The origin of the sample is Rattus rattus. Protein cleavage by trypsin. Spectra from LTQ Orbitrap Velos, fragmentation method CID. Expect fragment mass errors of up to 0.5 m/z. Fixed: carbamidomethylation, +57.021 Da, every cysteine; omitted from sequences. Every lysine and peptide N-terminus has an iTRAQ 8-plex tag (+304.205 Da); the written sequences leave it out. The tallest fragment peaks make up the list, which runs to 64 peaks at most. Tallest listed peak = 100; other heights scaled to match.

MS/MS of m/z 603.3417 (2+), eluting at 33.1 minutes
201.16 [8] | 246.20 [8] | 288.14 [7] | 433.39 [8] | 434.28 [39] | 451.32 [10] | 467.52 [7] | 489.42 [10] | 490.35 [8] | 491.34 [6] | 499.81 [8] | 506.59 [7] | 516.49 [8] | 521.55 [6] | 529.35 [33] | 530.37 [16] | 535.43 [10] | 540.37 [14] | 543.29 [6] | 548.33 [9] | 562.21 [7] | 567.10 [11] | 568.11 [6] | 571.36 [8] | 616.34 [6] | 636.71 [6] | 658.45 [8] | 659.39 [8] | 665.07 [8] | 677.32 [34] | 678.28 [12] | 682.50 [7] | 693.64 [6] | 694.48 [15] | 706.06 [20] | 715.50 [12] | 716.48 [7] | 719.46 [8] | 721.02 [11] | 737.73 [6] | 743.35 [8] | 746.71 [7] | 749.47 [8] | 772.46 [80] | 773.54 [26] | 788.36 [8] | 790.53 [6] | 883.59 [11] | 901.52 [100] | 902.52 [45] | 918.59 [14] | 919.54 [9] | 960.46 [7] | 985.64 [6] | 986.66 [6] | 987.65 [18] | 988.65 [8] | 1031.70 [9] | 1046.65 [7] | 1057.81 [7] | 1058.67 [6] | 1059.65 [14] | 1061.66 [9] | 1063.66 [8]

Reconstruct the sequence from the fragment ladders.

Since the precursor at m/z 603.3417 has charge 2+, its neutral mass is 1204.669 Da.

Here is the y series, read from the C-terminus and starting from water plus a proton (19.018):
y2 288.14: +269.12 = maybe L/I + R; order not shown
y4 529.35: +241.21 = maybe L/I + Q; order not shown
y5 658.45: +129.10 = E
y6 715.50: +57.05 = G
y7 772.46: +56.96 = G
What is left from the last y ion to MH+: 433.22 = E with the terminal +304.21

b series (read from the N-terminus; start 1.007, a proton):
b1 434.28: +433.27 = E with the terminal +304.21
b2 491.34: +57.06 = G
b3 548.33: +56.99 = G
b4 677.32: +128.99 = E
b5 790.53: +113.21 = L/I
b6 918.59: +128.06 = Q
b7 1031.70: +113.11 = L/I
Last b ion to MH+ minus water: 155.97 = R

matched_peptide = EGGELQLR; calculated_mass = 1204.672 Da. The ladders do not distinguish L from I.

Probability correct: 0.99
Marked peaks:
288.14	y2
434.28	b1
491.34	b2
529.35	y4
548.33	b3
658.45	y5
677.32	b4
678.28	b4 M+1
715.50	y6
716.48	y6 M+1
772.46	y7
773.54	y7 M+1
790.53	b5
901.52	b6-NH3
902.52	b6-NH3 M+1
918.59	b6
919.54	b6 M+1
1031.70	b7